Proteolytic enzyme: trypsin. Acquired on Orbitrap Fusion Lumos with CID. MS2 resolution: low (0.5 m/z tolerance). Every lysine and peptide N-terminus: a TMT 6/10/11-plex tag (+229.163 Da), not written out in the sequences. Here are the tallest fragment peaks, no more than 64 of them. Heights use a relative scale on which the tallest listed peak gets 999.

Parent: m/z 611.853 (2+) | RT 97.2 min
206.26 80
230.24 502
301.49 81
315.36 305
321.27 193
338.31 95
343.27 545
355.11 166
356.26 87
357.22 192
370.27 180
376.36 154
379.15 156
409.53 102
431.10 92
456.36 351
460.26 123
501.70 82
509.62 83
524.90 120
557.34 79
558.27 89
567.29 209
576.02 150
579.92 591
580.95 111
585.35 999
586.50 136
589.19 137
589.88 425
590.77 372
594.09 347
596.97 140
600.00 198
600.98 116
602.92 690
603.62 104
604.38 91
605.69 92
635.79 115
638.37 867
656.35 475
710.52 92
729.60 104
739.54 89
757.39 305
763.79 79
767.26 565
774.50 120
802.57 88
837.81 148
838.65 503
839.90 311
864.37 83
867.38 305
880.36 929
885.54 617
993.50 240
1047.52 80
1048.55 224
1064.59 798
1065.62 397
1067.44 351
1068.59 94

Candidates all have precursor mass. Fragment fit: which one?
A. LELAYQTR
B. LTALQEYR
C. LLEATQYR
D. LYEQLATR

LLEATQYR, labeled C.

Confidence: secure
Fragment assignments:
ion	m/z
a(1)	315.36
b(1)	343.27
b(2)	456.36
a(3)	557.34
y(4)	567.29
b(3)	585.35
b(3) isotope	586.50
parent-H2O++	602.92
y(5)	638.37
b(4)	656.35
b(5)	757.39
y(6)	767.26
y(7)	880.36
b(6)	885.54
b(7)	1048.55